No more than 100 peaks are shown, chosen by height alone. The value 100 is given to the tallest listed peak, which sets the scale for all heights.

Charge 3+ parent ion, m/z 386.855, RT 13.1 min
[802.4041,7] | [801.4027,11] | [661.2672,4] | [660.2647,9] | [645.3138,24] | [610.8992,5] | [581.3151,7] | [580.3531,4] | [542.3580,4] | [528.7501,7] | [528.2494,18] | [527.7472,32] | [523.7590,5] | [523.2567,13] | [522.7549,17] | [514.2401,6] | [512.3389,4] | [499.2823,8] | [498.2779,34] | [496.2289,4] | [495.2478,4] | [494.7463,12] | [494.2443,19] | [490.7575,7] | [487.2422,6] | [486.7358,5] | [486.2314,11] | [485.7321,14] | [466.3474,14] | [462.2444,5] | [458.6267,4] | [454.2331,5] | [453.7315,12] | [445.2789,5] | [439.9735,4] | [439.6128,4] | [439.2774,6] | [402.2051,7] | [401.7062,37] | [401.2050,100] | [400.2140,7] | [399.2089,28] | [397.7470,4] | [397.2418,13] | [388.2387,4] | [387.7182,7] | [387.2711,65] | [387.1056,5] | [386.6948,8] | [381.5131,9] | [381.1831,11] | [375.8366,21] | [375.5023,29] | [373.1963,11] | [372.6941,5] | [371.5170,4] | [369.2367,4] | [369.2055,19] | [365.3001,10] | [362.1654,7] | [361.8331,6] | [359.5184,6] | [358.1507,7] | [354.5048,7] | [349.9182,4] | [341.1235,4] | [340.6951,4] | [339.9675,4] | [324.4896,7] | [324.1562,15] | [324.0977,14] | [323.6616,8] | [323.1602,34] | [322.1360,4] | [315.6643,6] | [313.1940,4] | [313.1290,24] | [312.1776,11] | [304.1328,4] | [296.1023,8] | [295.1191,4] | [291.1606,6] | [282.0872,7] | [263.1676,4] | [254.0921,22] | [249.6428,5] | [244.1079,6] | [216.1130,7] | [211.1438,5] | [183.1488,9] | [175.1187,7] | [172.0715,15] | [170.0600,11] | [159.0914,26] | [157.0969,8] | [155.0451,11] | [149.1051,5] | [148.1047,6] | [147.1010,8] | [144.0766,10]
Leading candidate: NGWGVM(ox)VSHR (confidence 99%)
Modifications: oxidation on M6; Elemental formula: C49H75N17O14S; Monoisotopic mass: 1157.5400 Da; Explained intensity: 52%
Peak annotations:
144.0766 a2
155.0451 b2-NH3
157.0969 internal GV
159.0914 imm. W
172.0715 b2
175.1187 y1
216.1130 internal GW-CO
244.1079 internal GW
249.6428 y4++
291.1606 y5-CH4SO++
304.1328 internal GVM(ox)
312.1776 y2
323.1602 y5++
323.6616 y5++ isotope
340.6951 y6-CH4SO++
341.1235 b3-NH3
358.1507 b3
369.2055 y7-CH4SO++
372.6941 y6++
399.2089 y3
400.2140 y3 isotope
401.2050 y7++
401.7062 y7++ isotope
402.2051 y7++ 2nd isotope
462.2444 y8-CH4SO++
485.7321 y8-NH3++
486.2314 y8-NH3++ isotope
486.7358 y8-NH3++ 2nd isotope
487.2422 y8-NH3++ 3rd isotope
490.7575 y9-CH4SO++
494.2443 y8++
494.7463 y8++ isotope
495.2478 y8++ 2nd isotope
496.2289 b5-H2O
498.2779 y4
499.2823 y4 isotope
514.2401 b5
522.7549 y9++
523.2567 y9++ isotope
523.7590 y9++ 2nd isotope
581.3151 y5-CH4SO
645.3138 y5
801.4027 y7
802.4041 y7 isotope

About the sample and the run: Derived from Homo sapiens. Sample conditions: treatment: vehicle (DMSO). Digest: trypsin. MS2 spectra: HCD, acquired on Orbitrap Fusion Lumos.